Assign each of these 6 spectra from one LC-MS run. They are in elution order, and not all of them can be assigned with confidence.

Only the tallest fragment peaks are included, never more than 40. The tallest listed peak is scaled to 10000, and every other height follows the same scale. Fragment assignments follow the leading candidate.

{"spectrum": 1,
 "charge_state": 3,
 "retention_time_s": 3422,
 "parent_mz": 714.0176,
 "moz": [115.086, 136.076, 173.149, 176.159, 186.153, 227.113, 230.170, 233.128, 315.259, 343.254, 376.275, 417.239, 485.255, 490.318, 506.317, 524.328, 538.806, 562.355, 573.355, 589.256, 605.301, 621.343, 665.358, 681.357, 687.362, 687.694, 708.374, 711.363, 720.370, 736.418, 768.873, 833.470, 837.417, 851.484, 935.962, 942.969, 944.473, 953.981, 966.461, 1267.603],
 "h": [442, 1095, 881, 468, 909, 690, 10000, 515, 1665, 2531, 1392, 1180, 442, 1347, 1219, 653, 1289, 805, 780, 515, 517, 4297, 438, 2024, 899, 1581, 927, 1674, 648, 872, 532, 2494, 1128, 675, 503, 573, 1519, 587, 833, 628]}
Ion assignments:
whole tag	230.170
b3	621.343
b1	343.254
y5-H2O	833.470
prec-H3PO4+++	681.357
y10-H3PO4++	711.363
a1	315.259
y1	376.275
y2	490.318
y7-H2O++	538.806
b2	506.317
y5-H2O++	417.239
immonium Y	136.076
y4-H2O	736.418
y3-H2O	573.355
y5	851.484
y11-H3PO4++	768.873
Candidate: (tmt)-LYN(deam)S(ph)EESRPYTNK(tmt) (toss-up) or (tmt)-LYNSEESRPYT(ph)NK(tmt) picked at isotope +1 (long shot)

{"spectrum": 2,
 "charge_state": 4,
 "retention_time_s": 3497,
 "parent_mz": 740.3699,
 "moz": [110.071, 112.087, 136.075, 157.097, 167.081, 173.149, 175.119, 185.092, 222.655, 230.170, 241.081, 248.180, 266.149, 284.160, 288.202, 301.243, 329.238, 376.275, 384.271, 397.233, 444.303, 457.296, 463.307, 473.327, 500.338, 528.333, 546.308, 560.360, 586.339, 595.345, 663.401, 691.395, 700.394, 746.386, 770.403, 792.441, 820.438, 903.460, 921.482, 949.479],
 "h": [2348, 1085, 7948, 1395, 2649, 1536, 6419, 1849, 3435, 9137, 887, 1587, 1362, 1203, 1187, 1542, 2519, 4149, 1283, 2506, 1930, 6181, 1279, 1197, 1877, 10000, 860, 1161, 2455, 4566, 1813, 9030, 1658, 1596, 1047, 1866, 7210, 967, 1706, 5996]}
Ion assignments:
b3	528.333
whole tag	230.170
b4	691.395
immonium Y	136.075
b5	820.438
y1	175.119
b2	457.296
b6	949.479
y8++	595.345
y3++	222.655
int PS-H2O	167.081
b1	329.238
y8+++	397.233
y8-H2O++	586.339
y3	444.303
a3	500.338
a5	792.441
int PS	185.092
a4	663.401
a6	921.482
a1	301.243
int PS-CO	157.097
int PSV-H2O	266.149
int PSV	284.160
immonium R-NH3	112.087
Candidate: (tmt)-VQAYEEPSVAS(ph)SPN(deam)GK(tmt)ESDLRR (toss-up) or (tmt)-VQAYEEPSVASS(ph)PNGK(tmt)ESDLRR picked at isotope +1 (long shot) or (tmt)-VQAYEEPSVASSPNGK(tmt)ES(ph)DLRR picked at isotope +1 (long shot) or (tmt)-VQAYEEPS(ph)VASSPNGK(tmt)ESDLRR picked at isotope +1 (long shot)

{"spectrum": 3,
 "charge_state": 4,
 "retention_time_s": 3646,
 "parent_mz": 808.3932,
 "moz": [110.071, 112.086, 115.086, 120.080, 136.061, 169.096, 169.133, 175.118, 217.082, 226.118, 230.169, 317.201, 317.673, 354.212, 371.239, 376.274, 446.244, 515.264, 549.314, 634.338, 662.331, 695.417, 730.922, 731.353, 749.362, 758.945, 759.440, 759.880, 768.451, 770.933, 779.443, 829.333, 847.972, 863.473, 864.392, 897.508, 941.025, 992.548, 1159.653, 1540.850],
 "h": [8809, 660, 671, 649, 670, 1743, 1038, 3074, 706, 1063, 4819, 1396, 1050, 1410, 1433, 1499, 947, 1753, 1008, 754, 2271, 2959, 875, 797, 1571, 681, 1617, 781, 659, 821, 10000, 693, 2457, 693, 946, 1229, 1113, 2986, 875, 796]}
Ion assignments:
y14++	779.443
immonium H	110.071
whole tag	230.169
y1	175.118
y9	992.548
y6	695.417
y15++	847.972
b4-H3PO4	662.331
b3-H3PO4	515.264
int PA	169.096
b5-H3PO4	749.362
y3	371.239
y3-NH3	354.212
b1	317.201
y16++	897.508
y17++	941.025
int PQ	226.118
b2	446.244
y13++	730.922
y14-NH3++	770.933
y14-NH3	1540.850
int SE	217.082
b5-H2O	829.333
immonium R-NH3	112.086
immonium F	120.080
Candidate: (tmt)-SES(ph)FSNGNSESVHPALQRPAEPQVPVR picked at isotope +2 (toss-up) or (tmt)-SESFS(ph)N(deam)GNSESVHPALQRPAEPQVPVR picked at isotope +1 (long shot)

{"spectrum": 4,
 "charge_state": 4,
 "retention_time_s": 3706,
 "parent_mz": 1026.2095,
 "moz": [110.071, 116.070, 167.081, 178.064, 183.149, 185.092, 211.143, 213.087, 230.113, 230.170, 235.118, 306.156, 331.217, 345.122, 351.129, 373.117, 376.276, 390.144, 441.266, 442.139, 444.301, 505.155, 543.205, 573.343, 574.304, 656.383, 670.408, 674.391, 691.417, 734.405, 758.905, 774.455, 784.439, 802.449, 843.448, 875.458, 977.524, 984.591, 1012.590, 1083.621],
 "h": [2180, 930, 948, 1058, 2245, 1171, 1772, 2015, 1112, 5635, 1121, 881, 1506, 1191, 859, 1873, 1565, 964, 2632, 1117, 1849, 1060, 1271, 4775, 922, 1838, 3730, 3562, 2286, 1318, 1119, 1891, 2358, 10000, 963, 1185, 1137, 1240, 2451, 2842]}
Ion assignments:
b5	802.449
whole tag	230.170
b3	573.343
y4-CH4SO	670.408
b4	674.391
b8	1083.621
b7	1012.590
b5-H2O	784.439
int PL-CO	183.149
immonium H	110.071
int PD	213.087
a5	774.455
int PDC(cam)	373.117
b2	444.301
b4-H2O	656.383
int PL	211.143
y1	376.276
b1	331.217
y4	734.405
int PSDQD	543.205
a7	984.591
int C(cam)PS	345.122
int PS	185.092
int HP	235.118
int TQ	230.113
int C(cam)C(cam)PS	505.155
int PS-H2O	167.081
int PAH	306.156
Candidate: (tmt)-TLETQPLAPDC(cam)C(cam)PSDQDPAPAHPS(ph)PHAS(ph)PM(ox)NK(tmt) picked at isotope +1 (likely) or (tmt)-TLETQPLAPDC(cam)C(cam)PS(ph)DQDPAPAHPSPHAS(ph)PM(ox)NK(tmt) picked at isotope +1 (long shot)
Positional isomers that this scan does not fully resolve.

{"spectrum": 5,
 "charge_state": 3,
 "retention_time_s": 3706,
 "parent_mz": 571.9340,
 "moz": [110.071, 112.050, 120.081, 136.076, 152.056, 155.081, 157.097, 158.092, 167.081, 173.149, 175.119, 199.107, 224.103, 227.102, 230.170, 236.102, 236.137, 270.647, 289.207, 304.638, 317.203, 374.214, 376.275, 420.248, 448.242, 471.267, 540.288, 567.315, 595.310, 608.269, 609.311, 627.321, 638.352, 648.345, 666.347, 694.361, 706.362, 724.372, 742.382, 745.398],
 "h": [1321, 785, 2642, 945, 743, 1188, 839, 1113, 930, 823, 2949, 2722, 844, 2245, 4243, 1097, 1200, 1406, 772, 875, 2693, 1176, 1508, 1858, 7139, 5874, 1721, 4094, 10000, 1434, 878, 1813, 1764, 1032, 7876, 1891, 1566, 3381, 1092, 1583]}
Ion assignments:
b3	595.310
b4	666.347
b2	448.242
y5	471.267
whole tag	230.170
a3	567.315
y8-H3PO4	724.372
y1	175.119
int PE-CO	199.107
b1	317.203
immonium F	120.081
int PE	227.102
a2	420.248
y7-H3PO4	627.321
a4	638.352
y6-H3PO4	540.288
y6-H3PO4++	270.647
y5++	236.137
int PG	155.081
y4	374.214
y1-NH3	158.092
a1	289.207
Candidate: (tmt)-SMFAPEPSS(ph)PGAAR (very likely)
Theoretical neutral mass: 1712.7796 Da

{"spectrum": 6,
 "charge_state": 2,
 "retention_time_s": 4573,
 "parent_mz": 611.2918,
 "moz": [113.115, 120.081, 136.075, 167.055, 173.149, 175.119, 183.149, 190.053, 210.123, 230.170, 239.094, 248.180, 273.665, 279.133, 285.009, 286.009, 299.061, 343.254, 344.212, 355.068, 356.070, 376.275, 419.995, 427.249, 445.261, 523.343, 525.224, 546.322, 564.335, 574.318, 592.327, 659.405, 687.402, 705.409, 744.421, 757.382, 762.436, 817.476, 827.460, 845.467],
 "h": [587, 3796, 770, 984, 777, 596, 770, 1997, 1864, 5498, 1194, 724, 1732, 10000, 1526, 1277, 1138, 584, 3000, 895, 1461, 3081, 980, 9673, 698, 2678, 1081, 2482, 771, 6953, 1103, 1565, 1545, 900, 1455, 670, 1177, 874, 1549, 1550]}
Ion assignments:
y2	279.133
b2-H2O	427.249
b3-H2O	574.318
whole tag	230.170
immonium F	120.081
b1	344.212
b6-H3PO4	845.467
b4-H2O	687.402
b5-H2O	744.421
b5	762.436
b3	592.327
b4	705.409
a3	564.335
immonium Y	136.075
b2	445.261
Candidate: (tmt)-NTFIGT(ph)PY (very likely)
Theoretical neutral mass: 1220.5681 Da

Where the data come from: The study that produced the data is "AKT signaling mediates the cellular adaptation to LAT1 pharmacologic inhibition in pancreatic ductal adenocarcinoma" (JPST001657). Sample species: Homo sapiens. Enzyme used for proteolysis: trypsin. The instrument used was Q Exactive.